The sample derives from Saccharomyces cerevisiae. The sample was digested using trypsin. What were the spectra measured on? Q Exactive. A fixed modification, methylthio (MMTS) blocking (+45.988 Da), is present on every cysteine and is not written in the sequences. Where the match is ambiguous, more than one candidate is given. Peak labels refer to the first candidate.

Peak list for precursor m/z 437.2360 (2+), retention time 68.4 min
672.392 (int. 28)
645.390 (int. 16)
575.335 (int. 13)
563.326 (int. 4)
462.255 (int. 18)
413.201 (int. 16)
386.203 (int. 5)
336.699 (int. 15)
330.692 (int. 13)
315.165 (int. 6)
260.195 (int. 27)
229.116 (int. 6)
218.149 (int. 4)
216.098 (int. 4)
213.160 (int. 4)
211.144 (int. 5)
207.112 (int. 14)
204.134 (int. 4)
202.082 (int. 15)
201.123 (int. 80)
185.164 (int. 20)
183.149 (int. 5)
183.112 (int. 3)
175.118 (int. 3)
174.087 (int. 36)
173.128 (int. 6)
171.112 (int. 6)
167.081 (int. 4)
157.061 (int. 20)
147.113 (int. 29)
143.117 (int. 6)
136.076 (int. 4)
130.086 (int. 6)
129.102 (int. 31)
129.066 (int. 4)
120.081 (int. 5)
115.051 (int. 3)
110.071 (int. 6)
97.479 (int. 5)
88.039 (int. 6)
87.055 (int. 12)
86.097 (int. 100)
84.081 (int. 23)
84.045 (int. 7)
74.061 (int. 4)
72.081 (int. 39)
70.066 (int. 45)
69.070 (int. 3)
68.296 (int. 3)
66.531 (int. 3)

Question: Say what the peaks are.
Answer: y1 147.11; y2 260.20; y4 462.26; y5 575.34; y6 672.39; y6²⁺ 336.70; b2 202.08; y1-H2O 129.10; y1-NH3 130.09; a1 87.06; a2 174.09; int LS-CO 173.13; int LS-H2O 183.11; int PL-CO 183.15; int LS 201.12; int PL 211.14; int DL 229.12; int PLSD 413.20; immonium P 70.07; immonium K-NH3 84.08; immonium L/I 86.10; immonium D 88.04

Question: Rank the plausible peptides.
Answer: NSPLSDLK
Confidence: secure
Lower-ranked matches: -